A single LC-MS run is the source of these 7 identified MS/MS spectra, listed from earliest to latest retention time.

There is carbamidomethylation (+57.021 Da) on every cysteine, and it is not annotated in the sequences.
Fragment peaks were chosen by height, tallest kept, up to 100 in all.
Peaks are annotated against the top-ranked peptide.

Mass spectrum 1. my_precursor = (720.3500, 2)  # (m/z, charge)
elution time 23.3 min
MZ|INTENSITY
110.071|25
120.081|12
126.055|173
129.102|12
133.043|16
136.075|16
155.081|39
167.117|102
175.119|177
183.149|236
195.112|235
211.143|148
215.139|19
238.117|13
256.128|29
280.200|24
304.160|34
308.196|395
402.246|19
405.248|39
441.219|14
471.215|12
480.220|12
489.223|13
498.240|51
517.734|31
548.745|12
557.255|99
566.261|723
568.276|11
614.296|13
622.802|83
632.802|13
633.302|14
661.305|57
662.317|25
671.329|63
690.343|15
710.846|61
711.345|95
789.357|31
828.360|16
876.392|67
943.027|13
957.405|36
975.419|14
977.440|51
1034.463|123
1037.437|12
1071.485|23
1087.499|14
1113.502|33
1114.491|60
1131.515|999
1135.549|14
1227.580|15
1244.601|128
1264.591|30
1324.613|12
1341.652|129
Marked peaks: immonium H (110.071), immonium Y (136.075), internal PG (155.081), a2 (167.117), y1 (175.119), internal PL-CO (183.149), b2 (195.112), internal PL (211.143), internal PGT-H2O (238.117), internal PGT (256.128), a3 (280.200), y2 (304.160), b3 (308.196), b4 (405.248), y3 (441.219), internal PGTSQ (471.215), y8-H2O++ (480.220), y8++ (489.223), y4 (498.240), y9++ (517.734), y10-H2O++ (557.255), y10++ (566.261), b11++ (568.276), y11++ (622.802), b12++ (632.802), b12++ M+1 (633.302), y5 (661.305), y12-H2O++ (662.317), y12++ (671.329), parent-H2O++ (710.846), parent-NH3++ (711.345), y6 (789.357), y7 (876.392), y8 (977.440), y9 (1034.463), y10-H2O (1113.502), y10-NH3 (1114.491), y10 (1131.515), b11 (1135.549), y11-NH3 (1227.580), y11 (1244.601), b12 (1264.591), y12-NH3 (1324.613), y12 (1341.652)
Assignment: PPLPGTSQYGHER isolated at M+1 - good, 90%
Species: Homo sapiens
Stretches of unproven order: none

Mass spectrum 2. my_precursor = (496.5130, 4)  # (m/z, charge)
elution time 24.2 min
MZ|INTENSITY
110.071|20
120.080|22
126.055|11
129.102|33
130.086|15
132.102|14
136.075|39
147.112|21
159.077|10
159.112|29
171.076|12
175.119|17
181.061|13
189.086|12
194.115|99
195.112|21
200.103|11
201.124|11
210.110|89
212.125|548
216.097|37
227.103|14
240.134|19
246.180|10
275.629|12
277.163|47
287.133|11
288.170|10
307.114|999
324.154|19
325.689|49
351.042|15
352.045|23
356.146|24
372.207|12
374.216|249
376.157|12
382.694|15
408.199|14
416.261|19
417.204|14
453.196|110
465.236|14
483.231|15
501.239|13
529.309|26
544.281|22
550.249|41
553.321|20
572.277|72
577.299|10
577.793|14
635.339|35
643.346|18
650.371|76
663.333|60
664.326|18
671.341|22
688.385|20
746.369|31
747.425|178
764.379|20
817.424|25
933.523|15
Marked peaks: immonium H (110.071), y1 (175.119), b2 (195.112), y4++ (277.163), internal SQA (287.133), b3 (324.154), y5++ (325.689), internal PEE (356.146), y6++ (374.216), y3 (416.261), b4 (453.196), b5 (550.249), y4 (553.321), a6 (635.339), y5 (650.371), b6 (663.333), b7-H2O (746.369), y6 (747.425), b7 (764.379), y8 (933.523)
Assignment: PPEEPLTSQASVPPHQLR - firm, 99%
Species: Homo sapiens
Stretches of unproven order: S8-A10, S11-V12, Q16-L17

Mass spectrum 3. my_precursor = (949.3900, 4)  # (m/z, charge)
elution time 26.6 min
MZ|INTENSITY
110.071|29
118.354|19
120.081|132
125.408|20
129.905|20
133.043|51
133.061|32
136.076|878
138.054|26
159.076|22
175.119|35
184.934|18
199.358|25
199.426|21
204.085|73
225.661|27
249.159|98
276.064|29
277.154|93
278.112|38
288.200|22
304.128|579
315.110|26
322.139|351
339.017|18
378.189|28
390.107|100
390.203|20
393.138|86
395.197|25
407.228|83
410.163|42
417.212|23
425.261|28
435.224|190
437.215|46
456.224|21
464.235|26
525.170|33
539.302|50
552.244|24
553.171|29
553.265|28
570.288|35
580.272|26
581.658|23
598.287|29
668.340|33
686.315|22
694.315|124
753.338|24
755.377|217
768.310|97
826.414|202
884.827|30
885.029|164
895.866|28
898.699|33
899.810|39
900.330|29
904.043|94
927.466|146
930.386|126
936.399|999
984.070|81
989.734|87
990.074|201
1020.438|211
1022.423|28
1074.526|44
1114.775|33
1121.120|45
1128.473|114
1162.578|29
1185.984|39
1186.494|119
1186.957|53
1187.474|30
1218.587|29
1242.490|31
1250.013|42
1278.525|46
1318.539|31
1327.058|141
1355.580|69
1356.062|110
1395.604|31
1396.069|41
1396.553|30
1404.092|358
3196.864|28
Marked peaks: immonium H (110.071), immonium F (120.081), immonium C(cam) (133.043), immonium Y (136.076), b2 (159.076), y1 (175.119), internal YL-CO (249.159), internal DC (276.064), internal YL (277.154), y2 (288.200), b3-H2O (304.128), internal CPG (315.110), b3 (322.139), y6++ (378.189), a4 (407.228), b4-H2O (417.212), y3 (425.261), b4 (435.224), internal PGPGQ (437.215), y8++ (464.235), y4 (539.302), internal PGPGQD (552.244), a5 (570.288), b5-H2O (580.272), b5 (598.287), y5 (668.340), y6 (755.377), y7 (826.414), y23+++ (885.029), y24+++ (904.043), y8 (927.466), y25+++ (936.399), y26+++ (989.734), y26+++ M+1 (990.074), y17++ (1020.438), y9 (1074.526), y19++ (1128.473), y20++ (1185.984), y11 (1218.587), y21++ (1250.013), y22++ (1278.525), y23-NH3++ (1318.539), y23++ (1327.058), y24++ (1355.580), y25++ (1404.092)
Assignment: GTYLYN(+0.98)DCPGPGQDTDCRECESGSFTASENHLR - good, 90%; or GTYLYNDCPGPGQDTDCRECESGSFTASENHLR isolated at M+1 - speculative, 10%
Species: Homo sapiens
Stretches of unproven order: G1-T2, N6-D7, T15-D16, C17-S22, G23-S24

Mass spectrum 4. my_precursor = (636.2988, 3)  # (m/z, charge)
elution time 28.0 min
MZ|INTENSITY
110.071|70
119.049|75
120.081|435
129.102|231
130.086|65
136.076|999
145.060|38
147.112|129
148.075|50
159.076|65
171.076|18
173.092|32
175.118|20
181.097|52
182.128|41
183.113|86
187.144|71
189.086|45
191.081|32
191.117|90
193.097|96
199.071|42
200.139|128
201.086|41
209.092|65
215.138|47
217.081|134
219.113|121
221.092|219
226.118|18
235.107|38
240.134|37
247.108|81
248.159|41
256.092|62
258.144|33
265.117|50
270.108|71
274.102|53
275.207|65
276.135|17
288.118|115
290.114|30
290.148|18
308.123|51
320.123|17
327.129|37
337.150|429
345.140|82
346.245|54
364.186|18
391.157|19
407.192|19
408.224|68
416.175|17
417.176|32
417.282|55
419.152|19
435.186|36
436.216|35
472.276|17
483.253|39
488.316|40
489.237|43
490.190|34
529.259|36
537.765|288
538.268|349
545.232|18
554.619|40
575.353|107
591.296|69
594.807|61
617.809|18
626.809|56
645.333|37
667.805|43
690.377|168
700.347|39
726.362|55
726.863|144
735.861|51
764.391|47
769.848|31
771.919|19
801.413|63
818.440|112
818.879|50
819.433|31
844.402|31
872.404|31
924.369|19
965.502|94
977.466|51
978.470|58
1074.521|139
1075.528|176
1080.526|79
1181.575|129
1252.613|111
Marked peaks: immonium F (120.081), y1-H2O (129.102), y1-NH3 (130.086), immonium Y (136.076), internal GS (145.060), y1 (147.112), internal SA (159.076), internal AT (173.092), internal SE-CO (189.086), internal AF-CO (191.117), a2 (193.097), internal SE-H2O (199.071), internal AK (200.139), internal EA (201.086), internal SE (217.081), internal AF (219.113), b2 (221.092), internal GSE-H2O (256.092), internal SEA-H2O (270.108), internal GSE (274.102), y2 (275.207), internal FQ (276.135), internal SEA (288.118), b3-H2O (290.114), internal AFA (290.148), b3 (308.123), internal GSEA (345.140), y3 (346.245), internal DFQ (391.157), y4 (417.282), b4-H2O (419.152), internal SEAF (435.186), y9++ (483.253), y5 (488.316), b5-H2O (490.190), y6 (575.353), y11++ (591.296), y12-H2O++ (617.809), y12++ (626.809), y7 (690.377), y13++ (700.347), y14-H2O++ (726.863), y14++ (735.861), y8-NH3 (801.413), y8 (818.440), y17++ (872.404), b9-H2O (924.369), y9 (965.502), y10 (1080.526), y11 (1181.575), y12 (1252.613)
Assignment: YGSEAFATDFQDSAAAKK - firm, 99%
Species: Homo sapiens
Stretches of unproven order: none

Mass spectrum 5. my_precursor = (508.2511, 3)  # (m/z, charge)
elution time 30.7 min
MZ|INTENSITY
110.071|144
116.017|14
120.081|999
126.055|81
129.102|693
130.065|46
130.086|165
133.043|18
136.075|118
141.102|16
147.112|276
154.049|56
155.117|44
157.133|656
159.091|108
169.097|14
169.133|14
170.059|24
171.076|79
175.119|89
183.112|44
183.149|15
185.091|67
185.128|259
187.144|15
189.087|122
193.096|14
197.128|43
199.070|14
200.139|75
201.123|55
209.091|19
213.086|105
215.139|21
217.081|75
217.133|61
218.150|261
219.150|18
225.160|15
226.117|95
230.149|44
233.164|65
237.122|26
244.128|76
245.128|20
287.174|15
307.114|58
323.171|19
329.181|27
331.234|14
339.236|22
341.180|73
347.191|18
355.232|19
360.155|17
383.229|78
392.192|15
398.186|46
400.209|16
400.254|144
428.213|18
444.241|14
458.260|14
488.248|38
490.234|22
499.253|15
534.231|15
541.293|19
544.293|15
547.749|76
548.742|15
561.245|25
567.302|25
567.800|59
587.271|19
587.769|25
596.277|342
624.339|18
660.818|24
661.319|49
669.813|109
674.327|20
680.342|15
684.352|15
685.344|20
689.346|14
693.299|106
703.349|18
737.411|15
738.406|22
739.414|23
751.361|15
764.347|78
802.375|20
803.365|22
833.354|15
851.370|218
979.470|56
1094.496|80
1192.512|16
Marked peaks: immonium F (120.081), y1-H2O (129.102), y1-NH3 (130.086), immonium C(cam) (133.043), y1 (147.112), a2 (157.133), immonium W (159.091), internal PD-CO (185.091), b2 (185.128), y2-H2O (200.139), y2-NH3 (201.123), internal PD (213.086), internal FP-CO (217.133), y2 (218.150), internal DK (244.128), internal FP (245.128), y3-H2O (329.181), internal PDK (341.180), y3 (347.191), internal FPD (360.155), internal PDKS (428.213), internal FPDK (488.248), y8++ (490.234), internal PDKSA (499.253), y9++ (547.749), y10-H2O++ (587.271), y10-NH3++ (587.769), y10++ (596.277), y11++ (669.813), y5 (693.299), y7-H2O (833.354), y7 (851.370), y8 (979.470), y9 (1094.496)
Assignment: ALFPDKSAWCEAK - firm, 99%
Species: Homo sapiens
Stretches of unproven order: A1-L2, S7-A8, W9-C10

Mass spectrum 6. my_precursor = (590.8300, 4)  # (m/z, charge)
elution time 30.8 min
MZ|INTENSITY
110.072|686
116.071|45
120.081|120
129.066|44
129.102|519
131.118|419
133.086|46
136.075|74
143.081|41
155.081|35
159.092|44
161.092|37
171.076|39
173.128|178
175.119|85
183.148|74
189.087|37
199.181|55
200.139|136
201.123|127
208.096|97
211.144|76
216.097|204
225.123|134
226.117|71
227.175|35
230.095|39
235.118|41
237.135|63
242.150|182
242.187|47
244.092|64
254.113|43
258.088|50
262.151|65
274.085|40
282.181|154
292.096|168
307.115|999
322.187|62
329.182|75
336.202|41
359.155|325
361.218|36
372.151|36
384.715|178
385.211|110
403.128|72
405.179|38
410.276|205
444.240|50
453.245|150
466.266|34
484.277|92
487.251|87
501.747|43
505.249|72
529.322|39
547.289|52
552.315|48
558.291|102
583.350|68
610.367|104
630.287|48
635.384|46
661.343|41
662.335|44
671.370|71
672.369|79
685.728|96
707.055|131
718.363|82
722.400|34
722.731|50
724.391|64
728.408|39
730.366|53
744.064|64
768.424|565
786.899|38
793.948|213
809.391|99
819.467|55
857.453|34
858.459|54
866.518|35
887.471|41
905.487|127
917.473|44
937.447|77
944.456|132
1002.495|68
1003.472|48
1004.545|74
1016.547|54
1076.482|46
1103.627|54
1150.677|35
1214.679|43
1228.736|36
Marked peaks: immonium H (110.072), b2-NH3 (225.123), internal PGA (226.117), b2 (242.150), y3-H2O (244.092), internal GSM(+15.99)-H2O (274.085), internal PLA (282.181), internal GSM(+15.99) (292.096), internal VVH (336.202), y4 (359.155), y8++ (384.715), internal PSSL (385.211), internal GSM(+15.99)L (405.179), internal PLAK (410.276), y9-H2O++ (444.240), y9++ (453.245), internal PSSLV (484.277), y5 (487.251), y11++ (552.315), y6 (558.291), y7 (671.370), y21+++ (707.055), b14++ (728.408), y8 (768.424), y16++ (793.948), y9-H2O (887.471), y9 (905.487), y10 (1004.545), y11 (1103.627)
Assignment: LQGSM(+15.99)LKPSSLVVVHPLAKPGAD - good, 90%
Species: Homo sapiens
Stretches of unproven order: L1-Q2, G3-K7, P8-V12, P20-D23
Probable second peptide in the scan: SLLCVKQPEGGVGWSR, 3+, precursor 591.64. Ions: y1 (175.119), b2 (201.123), y2 (262.151), y4 (505.249), y6 (661.343), y7 (718.363), y9 (944.456)

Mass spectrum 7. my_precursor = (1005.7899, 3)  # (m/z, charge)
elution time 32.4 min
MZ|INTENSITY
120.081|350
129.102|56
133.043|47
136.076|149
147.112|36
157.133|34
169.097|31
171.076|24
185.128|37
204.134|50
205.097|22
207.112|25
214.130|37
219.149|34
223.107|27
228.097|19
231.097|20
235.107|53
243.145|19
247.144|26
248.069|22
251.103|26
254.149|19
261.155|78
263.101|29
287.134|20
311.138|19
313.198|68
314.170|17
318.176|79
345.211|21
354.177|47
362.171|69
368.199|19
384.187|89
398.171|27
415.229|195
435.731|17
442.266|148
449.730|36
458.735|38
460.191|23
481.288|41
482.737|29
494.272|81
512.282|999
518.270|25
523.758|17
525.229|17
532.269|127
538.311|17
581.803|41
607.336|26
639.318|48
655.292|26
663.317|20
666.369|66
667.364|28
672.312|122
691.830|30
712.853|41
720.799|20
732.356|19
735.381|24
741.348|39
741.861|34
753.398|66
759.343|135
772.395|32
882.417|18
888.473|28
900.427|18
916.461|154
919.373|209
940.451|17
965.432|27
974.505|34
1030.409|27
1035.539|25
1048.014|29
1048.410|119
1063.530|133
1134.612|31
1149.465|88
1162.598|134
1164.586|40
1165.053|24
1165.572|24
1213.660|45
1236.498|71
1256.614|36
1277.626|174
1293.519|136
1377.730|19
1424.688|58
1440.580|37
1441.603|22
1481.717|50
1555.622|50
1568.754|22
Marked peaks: immonium F (120.081), y1-H2O (129.102), immonium C(cam) (133.043), immonium Y (136.076), y1 (147.112), internal PA (169.097), y2 (204.134), internal FG (205.097), internal RG (214.130), internal FV-CO (219.149), internal SY-CO (223.107), internal TE (231.097), internal DF-CO (235.107), y3-H2O (243.145), internal FV (247.144), internal CS (248.069), internal SY (251.103), y3 (261.155), internal DF (263.101), internal YF (311.138), internal GRV (313.198), y4 (318.176), internal PAGQ (354.177), internal FVD (362.171), internal SYF (398.171), y5 (415.229), y9++ (460.191), y6 (512.282), internal YFVD (525.229), y7-NH3 (655.292), y7 (672.312), y14++ (720.799), y8 (759.343), y9 (919.373), y10-H2O (1030.409), y10 (1048.410), y11 (1149.465), y12 (1236.498), y13 (1293.519), y14 (1440.580), y15 (1555.622)
Assignment: (+43.01)-VRGRVPAGQSYFVDFGSTECSCPPGGGK - good, 90%
Species: Homo sapiens
Stretches of unproven order: V1-V13

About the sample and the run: Sample from Homo sapiens. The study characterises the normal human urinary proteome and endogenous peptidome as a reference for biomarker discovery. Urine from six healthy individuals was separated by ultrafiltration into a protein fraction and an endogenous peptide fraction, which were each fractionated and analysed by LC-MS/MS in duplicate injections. Experimental condition: material: urine; clinical group: healthy; extract: protein fraction (ultrafiltration retentate, digested); fraction: fraction 6; method: LC-MS/MS, Q Exactive. The experiment used HCD for fragmentation.